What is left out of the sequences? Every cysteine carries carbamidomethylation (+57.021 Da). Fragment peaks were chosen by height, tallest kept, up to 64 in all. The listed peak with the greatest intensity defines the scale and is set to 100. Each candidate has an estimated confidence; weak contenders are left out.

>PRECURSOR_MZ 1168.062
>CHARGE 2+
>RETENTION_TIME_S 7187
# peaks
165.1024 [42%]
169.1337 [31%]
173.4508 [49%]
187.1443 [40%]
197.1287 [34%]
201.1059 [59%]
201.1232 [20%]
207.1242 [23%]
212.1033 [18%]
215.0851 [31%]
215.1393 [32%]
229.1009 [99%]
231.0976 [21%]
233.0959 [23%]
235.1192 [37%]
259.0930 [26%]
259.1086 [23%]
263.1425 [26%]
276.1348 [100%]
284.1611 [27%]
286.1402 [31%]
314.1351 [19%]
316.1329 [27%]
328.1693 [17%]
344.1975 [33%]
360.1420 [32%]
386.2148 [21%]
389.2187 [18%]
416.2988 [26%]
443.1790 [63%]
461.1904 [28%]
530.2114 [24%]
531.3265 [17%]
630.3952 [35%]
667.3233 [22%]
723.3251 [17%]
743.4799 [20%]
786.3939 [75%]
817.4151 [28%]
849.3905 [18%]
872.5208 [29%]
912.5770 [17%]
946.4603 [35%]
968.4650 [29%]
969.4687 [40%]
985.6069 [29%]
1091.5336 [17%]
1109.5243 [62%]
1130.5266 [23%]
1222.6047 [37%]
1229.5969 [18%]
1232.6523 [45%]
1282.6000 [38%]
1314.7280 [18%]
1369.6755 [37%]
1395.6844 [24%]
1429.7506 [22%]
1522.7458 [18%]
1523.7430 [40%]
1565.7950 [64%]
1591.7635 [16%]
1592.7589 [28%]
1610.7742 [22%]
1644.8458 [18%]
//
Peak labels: 416.2988 y(3), 531.3265 y(4), 630.3952 y(5), 743.4799 y(6), 872.5208 y(7), 985.6069 y(8), 1314.7280 y(11), 1429.7506 y(12), 1644.8458 y(14), 259.0930 b(2), 231.0976 a(2)
Top hit: EELGDFSQDDDVIEIVDRLK
Conf.: very likely
Competing matches: none in contention
PTMs: none; Elemental formula: C100H159N25O39; Calculated monoisotopic mass: 2334.1227 Da; Share of listed intensity explained: 13%; Cleavages seen: 10 of 19; Taxon: Fusobacterium nucleatum; Neutral mass: 2334.109 Da; Order taken from the database: L3-F6, S7-Q8, D10-V12, R18-K20

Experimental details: Source organism: Fusobacterium nucleatum subsp. nucleatum ATCC 23726. The sample: strain: ATCC 23726; material: cells; genome: NZ_CP028109.1. Digestion enzyme: trypsin. Instrument: Orbitrap Fusion (fragmentation by HCD).